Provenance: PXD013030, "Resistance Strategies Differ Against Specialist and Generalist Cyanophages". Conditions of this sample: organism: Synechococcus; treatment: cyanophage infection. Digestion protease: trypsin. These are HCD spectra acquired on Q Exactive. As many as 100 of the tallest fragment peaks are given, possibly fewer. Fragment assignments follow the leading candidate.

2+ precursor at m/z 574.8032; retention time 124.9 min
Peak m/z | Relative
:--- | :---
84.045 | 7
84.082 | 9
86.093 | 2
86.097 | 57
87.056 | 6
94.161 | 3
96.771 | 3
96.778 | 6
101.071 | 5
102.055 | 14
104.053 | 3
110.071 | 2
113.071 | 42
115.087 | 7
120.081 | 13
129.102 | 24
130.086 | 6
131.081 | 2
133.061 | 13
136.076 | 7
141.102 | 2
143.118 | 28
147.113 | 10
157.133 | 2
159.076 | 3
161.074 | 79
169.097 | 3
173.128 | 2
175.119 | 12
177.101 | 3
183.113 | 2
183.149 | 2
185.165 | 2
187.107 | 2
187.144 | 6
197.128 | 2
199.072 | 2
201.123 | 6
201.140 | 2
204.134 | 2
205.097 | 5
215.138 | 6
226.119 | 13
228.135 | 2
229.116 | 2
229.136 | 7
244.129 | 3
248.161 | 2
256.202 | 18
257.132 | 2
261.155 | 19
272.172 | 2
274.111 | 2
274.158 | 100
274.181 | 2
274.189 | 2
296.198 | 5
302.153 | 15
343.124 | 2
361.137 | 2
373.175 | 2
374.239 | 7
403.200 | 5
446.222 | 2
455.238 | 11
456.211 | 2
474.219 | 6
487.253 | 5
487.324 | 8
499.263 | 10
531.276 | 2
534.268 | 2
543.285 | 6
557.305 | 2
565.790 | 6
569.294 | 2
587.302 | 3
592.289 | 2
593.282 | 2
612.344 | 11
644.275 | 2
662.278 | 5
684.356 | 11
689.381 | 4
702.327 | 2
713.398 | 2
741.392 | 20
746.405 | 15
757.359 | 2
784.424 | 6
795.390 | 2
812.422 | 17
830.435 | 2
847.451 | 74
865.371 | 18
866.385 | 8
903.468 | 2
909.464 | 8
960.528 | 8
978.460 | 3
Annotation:
ion	m/z
y(1) +K	147.11
y(2) +N	261.16
y(3) +L	374.24
y(4) +L	487.32
y(6) +SD	689.38
y(7) +G	746.41
y(8) +T	847.45
y(9) +L	960.53
b(2) +[Carbamidomethyl]-ML	302.15
b(3) +T	403.20
b(6) +GSD	662.28
y(1)-H2O	129.10
y(1)-NH3	130.09
y(2)-NH3	244.13
b(6)-H2O	644.28
b(7)-H2O	757.36
a(1)	161.07
a(2)	274.16
precursor-H2O^2	565.79
int TG-CO	131.08
int TG	159.08
int LT-CO	187.14
int LT-H2O	197.13
int DL-CO	201.12
int LT	215.14
int LN	228.14
int DL	229.12
int TGSD	361.14
imm K-NH3	84.08
imm L/I	86.10
imm N	87.06
imm M	104.05
Proposed sequence: [Carbamidomethyl]-MLTGSDLLNK 0.80; M[Carbamidomethyl]LTGSDLLNK 0.05
These differ only in where the modification sits.